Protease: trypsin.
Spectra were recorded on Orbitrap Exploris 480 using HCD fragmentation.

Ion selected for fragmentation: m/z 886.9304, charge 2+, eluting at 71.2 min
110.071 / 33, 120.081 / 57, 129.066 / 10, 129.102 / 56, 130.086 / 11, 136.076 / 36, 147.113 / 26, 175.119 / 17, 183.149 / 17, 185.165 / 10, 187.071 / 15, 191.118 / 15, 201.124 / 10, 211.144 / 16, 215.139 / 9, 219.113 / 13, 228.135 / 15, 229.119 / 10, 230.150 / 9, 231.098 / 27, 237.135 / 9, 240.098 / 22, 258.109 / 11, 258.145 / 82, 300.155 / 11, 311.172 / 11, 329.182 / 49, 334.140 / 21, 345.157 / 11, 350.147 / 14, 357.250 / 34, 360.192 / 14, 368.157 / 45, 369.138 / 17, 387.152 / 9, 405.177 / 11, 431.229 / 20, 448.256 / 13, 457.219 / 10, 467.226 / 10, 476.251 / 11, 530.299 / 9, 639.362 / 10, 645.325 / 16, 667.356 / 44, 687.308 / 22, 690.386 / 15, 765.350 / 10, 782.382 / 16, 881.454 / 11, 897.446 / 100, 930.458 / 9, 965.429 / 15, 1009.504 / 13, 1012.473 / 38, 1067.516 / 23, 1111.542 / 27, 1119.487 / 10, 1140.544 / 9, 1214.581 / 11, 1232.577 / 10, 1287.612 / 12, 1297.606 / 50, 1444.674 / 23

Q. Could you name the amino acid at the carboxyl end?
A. Aspartate, i.e. D.

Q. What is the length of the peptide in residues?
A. Residues: 17.

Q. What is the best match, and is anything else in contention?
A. SGIAFGEVDPLGYVHPD
Estimated probability: 99%

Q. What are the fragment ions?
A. 231.098 = y2 +PD; 368.157 = y3 +H; 467.226 = y4 +V; 687.308 = y6 +GY; 897.446 = y8 +PL; 1012.473 = y9 +D; 1111.542 = y10 +V; 1297.606 = y12 +GE; 1444.674 = y13 +F; 258.145 = b3 +SGI; 329.182 = b4 +A; 476.251 = b5 +F; 350.147 = y3-H2O; 782.382 = y7-H2O; 311.172 = b4-H2O; 230.150 = a3; 448.256 = a5; 183.149 = int. PL-CO; 187.071 = int. GE; 191.118 = int. AF-CO; 201.124 = int. EV-CO; 211.144 = int. PL; 219.113 = int. AF; 229.119 = int. EV; 237.135 = int. VH; 334.140 = int. FGE; 405.177 = int. AFGE; 431.229 = int. PLGY; 457.219 = int. GYVH; 530.299 = int. PLGYV; 667.356 = int. PLGYVH; 110.071 = H immonium; 120.081 = F immonium; 136.076 = Y immonium

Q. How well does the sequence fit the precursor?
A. Calculation gives m/z 886.9281, hence an error of +2.6 ppm.

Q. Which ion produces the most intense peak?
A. m/z 897.446 is y8: the last 8 residues (PLGYVHPD), charge 1+.

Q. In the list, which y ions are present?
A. y2, y3, y4, y6, y8, y9, y10, y12 and y13.

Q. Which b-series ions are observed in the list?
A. b3, b4 and b5.